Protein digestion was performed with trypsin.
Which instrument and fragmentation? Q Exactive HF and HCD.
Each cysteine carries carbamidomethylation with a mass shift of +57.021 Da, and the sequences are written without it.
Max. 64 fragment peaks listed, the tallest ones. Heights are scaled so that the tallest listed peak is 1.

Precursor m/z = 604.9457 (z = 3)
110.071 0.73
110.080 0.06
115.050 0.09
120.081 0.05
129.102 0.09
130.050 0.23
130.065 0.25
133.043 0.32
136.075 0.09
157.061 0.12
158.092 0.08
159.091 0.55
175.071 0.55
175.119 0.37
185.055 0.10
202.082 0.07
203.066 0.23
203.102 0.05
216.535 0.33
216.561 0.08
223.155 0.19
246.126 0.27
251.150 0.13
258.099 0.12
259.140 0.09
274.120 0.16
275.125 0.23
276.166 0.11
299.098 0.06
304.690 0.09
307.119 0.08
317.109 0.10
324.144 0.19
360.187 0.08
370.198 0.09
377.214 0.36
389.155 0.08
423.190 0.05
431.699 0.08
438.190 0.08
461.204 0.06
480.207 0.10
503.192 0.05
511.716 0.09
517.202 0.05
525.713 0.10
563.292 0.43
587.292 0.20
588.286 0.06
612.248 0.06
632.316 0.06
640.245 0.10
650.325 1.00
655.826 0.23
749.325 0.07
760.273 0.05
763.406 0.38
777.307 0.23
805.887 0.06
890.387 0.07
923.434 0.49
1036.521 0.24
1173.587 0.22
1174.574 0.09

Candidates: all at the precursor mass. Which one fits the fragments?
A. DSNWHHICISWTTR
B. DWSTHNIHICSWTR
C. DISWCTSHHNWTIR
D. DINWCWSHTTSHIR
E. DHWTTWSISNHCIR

Option A. For the b and y ions, the match counts are 20 for A, 2 for B, 1 for C, 1 for D and 1 for E.

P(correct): 0.99
Labelled peaks:
- 110.071: imm. H
- 133.043: imm. C(cam)
- 158.092: y1-NH3
- 159.091: imm. W
- 175.071: a2
- 175.119: y1
- 185.055: b2-H2O
- 202.082: SN internal
- 203.066: b2
- 203.102: TT internal
- 223.155: HI-CO internal
- 246.126: IC-CO internal
- 251.150: HI internal
- 259.140: y2-NH3
- 274.120: IC internal
- 275.125: HH internal
- 276.166: y2
- 299.098: b3-H2O
- 317.109: b3
- 324.144: WH internal
- 360.187: y3-NH3
- 377.214: y3
- 389.155: b6++
- 438.190: NWH internal
- 461.204: WHH internal
- 503.192: b4
- 517.202: b8-NH3++
- 525.713: b8++
- 563.292: y4
- 587.292: y9++
- 612.248: a5
- 632.316: y5-H2O
- 640.245: b5
- 650.325: y5
- 655.826: y10++
- 760.273: b6-NH3
- 763.406: y6
- 777.307: b6
- 805.887: y12++
- 890.387: b7
- 923.434: y7
- 1036.521: y8
- 1173.587: y9